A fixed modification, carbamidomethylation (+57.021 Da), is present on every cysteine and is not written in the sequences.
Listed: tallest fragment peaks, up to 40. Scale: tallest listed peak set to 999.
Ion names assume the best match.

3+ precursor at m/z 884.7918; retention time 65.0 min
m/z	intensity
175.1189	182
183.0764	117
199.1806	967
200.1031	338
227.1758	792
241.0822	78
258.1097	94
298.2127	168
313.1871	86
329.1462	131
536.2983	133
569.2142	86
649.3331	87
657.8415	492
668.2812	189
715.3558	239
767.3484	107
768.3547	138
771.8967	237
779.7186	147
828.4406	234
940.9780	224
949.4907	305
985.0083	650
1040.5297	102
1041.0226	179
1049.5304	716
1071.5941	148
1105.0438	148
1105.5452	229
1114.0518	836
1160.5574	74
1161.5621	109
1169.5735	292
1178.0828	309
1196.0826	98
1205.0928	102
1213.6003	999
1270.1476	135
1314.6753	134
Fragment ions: y1 (175.1189), a2 (199.1806), internal-AQ (200.1031), b2 (227.1758), internal-QE (258.1097), b3 (298.2127), internal-LAQ (313.1871), internal-AQE (329.1462), y9²⁺ (536.2983), y11-NH3²⁺ (649.3331), y11²⁺ (657.8415), y12²⁺ (715.3558), y13²⁺ (771.8967), y14²⁺ (828.4406), y16-NH3²⁺ (940.9780), y16²⁺ (949.4907), y17²⁺ (985.0083), y18-H2O²⁺ (1040.5297), y18-NH3²⁺ (1041.0226), y18²⁺ (1049.5304), y9 (1071.5941), y19-H2O²⁺ (1105.0438), y19-NH3²⁺ (1105.5452), y19²⁺ (1114.0518), y20²⁺ (1178.0828), y21-NH3²⁺ (1205.0928), y21²⁺ (1213.6003), y22²⁺ (1270.1476), y11 (1314.6753)
Sequences that fit: {"ILAQEEAQNLIDQDEAVQEAIRR": "99%"}
Elemental formula: C111H186N34O41 | Monoisotopic mass: 2651.3515 Da | Mass error: +0.8 ppm | Cleavages seen: 13 of 22 | From protein: ATP-dependent protease ATPase subunit HslU (hslU, A0A857DI80) | Location: 240-262 | Observed mass: 2651.354 Da | Order not shown by the fragments: Q8-N9, Q13-D14, E15-R22

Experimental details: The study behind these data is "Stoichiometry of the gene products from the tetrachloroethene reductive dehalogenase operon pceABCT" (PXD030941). Sampled organism(s): Dehalobacter restrictus. Peptides were produced with trypsin as the protease. Mass spectrometer Orbitrap Exploris 480, fragmentation HCD.